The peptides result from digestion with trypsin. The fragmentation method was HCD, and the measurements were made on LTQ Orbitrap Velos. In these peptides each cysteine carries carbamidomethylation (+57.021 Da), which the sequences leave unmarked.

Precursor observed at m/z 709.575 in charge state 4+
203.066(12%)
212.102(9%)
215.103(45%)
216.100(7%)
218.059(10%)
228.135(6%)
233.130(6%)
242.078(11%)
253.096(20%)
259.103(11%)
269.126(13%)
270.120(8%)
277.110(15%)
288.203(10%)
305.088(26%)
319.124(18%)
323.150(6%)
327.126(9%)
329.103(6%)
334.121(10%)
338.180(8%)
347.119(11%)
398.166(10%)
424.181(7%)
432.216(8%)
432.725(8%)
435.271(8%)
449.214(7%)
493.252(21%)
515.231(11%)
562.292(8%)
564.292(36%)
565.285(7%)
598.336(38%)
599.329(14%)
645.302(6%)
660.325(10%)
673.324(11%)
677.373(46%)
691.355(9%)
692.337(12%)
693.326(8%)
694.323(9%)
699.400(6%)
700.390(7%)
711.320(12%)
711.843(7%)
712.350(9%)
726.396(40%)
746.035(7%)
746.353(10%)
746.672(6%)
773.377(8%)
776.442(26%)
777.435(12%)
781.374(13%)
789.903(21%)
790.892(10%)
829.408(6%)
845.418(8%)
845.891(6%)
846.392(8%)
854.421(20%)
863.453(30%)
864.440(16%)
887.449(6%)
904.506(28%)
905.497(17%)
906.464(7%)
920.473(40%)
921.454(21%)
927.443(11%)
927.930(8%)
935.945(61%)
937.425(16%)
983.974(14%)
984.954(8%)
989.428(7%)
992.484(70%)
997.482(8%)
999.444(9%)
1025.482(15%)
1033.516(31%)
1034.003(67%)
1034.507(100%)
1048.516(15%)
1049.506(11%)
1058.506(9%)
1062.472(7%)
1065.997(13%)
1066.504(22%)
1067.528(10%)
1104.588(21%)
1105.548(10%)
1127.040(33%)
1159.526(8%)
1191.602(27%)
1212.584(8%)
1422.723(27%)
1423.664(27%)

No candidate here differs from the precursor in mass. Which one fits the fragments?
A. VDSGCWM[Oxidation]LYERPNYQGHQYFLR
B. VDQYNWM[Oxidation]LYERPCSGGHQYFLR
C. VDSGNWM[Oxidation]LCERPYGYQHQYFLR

The answer is A, VDSGCWM[Oxidation]LYERPNYQGHQYFLR.

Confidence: almost certain
Peak annotations: 215.103 b2; 288.203 y2; 435.271 y3; 449.214 internal YER; 598.336 y4; 711.843 y11 2+; 712.350 y11 2+ M+1; 726.396 y5; 781.374 y12-NH3 2+; 789.903 y12 2+; 845.418 y13-H2O 2+; 845.891 y13-NH3 2+; 846.392 y13-NH3 2+ M+1; 854.421 y13 2+; 863.453 y6; 920.473 y7; 927.443 y14-NH3 2+; 935.945 y14 2+; 983.974 y15-NH3 2+; 992.484 y15 2+; 1048.516 y8; 1065.997 y16 2+; 1066.504 y16 2+ M+1
Probably mixed in: GAVSAEQVIAGFNR [z=2] - 228.135 b3; 493.252 y4; 564.292 y5; 677.373 y6; 776.442 y7